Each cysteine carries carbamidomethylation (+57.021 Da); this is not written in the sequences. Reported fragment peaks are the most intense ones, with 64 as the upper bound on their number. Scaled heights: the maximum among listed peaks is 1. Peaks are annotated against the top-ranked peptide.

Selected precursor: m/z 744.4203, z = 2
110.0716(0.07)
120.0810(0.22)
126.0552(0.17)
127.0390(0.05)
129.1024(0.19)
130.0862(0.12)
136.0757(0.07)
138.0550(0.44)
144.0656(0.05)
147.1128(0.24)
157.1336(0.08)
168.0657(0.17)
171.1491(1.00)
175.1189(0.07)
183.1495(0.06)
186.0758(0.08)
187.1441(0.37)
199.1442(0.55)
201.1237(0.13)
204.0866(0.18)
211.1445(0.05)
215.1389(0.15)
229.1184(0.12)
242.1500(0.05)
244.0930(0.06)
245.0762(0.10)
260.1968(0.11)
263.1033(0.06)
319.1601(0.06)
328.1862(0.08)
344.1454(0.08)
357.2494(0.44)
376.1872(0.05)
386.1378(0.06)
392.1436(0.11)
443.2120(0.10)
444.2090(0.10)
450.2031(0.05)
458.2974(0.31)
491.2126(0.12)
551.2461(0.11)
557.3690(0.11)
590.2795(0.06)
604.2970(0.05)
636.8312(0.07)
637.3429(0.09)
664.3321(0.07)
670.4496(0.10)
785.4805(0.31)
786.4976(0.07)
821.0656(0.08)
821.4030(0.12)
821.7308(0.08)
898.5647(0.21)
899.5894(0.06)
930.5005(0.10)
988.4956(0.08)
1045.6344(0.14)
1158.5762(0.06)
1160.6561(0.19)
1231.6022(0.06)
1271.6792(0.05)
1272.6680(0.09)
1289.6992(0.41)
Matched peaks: 120.0810 F immonium | 129.1024 y1-H2O | 130.0862 y1-NH3 | 147.1128 y1 | 171.1491 a2 | 183.1495 int PL-CO | 199.1442 b2 | 201.1237 int VT | 211.1445 int PL | 229.1184 int VE | 245.0762 int ED | 260.1968 y2 | 263.1033 int DF | 328.1862 b3 | 344.1454 int VED | 357.2494 y3 | 376.1872 int DFI | 392.1436 int EDF | 443.2120 b4 | 458.2974 y4 | 491.2126 int VEDF | 557.3690 y5 | 590.2795 b5 | 670.4496 y6 | 785.4805 y7 | 898.5647 y8 | 1045.6344 y9 | 1160.6561 y10 | 1271.6792 y11-H2O | 1272.6680 y11-NH3 | 1289.6992 y11
Rank 1: VVEDFIDIVTPLK
Confidence: firm, 99%
Modified residues: none
Precursor mass error: -1.5 ppm
Matched intensity: 63%
Backbone bonds with an ion: 11 of 12
Protein match: Vinculin (PSYICH_LOCUS3225, A0A9P0G8R2)
Position in protein: 487-499
Residues whose order the peaks leave open: none

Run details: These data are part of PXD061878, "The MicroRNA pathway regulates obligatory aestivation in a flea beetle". The sample was sourced from Psylliodes chrysocephalus. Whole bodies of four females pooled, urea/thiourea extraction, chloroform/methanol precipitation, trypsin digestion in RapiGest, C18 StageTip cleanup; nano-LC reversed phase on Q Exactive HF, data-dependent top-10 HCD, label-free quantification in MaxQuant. Recorded for this sample: material: whole body, adult females (pool of 4). The digest was prepared with trypsin. The technique used to fragment the peptides was HCD.